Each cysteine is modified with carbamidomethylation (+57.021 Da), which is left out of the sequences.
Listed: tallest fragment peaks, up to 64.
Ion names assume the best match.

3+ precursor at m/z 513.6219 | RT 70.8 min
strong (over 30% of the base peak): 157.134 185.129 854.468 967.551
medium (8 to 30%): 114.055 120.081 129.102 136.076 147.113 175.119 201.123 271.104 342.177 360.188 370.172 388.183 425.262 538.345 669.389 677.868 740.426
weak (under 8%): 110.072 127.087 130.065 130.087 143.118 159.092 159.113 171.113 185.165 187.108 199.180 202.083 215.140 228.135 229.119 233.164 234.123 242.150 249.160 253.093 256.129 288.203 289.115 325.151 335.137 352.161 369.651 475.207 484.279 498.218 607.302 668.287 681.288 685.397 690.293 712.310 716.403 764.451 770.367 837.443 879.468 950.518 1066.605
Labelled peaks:
- 175.119: y1 +R
- 288.203: y2 +I
- 425.262: y3 +H
- 538.345: y4 +I
- 669.389: y5 +M
- 740.426: y6 +A
- 854.468: y7 +N
- 967.551: y8 +I
- 484.279: y8^2
- 677.868: y13^2
- 185.129: b2 +AL
- 242.150: b3 +G
- 837.443: y7-17
- 950.518: y8-17
- 157.134: a2
- 143.118: int. LG-28
- 159.113: int. SV-28
- 171.113: int. LG
- 187.108: int. SV
- 202.083: int. GGS
- 228.135: int. IN
- 289.115: int. GGSS
- 110.072: imm(H)
Matches: {"ALGGSSVINAMIHIR": "99%"}
PTMs: none; Elemental formula: C66H115N21O19S; Theoretical neutral mass: 1537.8399 Da; Bonds covered: 10 of 14; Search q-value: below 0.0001; Protein match: Glucose-methanol-choline oxidoreductase N-terminal domain-containing protein (A0A7M7IUA2); Protein positions: 214-228; Protein's organism: Nasonia vitripennis; Precursor neutral mass: 1537.844 Da

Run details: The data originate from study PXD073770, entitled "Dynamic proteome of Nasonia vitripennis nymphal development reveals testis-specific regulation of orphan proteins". Organism: Nasonia vitripennis. The proteins underwent trypsin digestion. The instrument used was Q Exactive HF.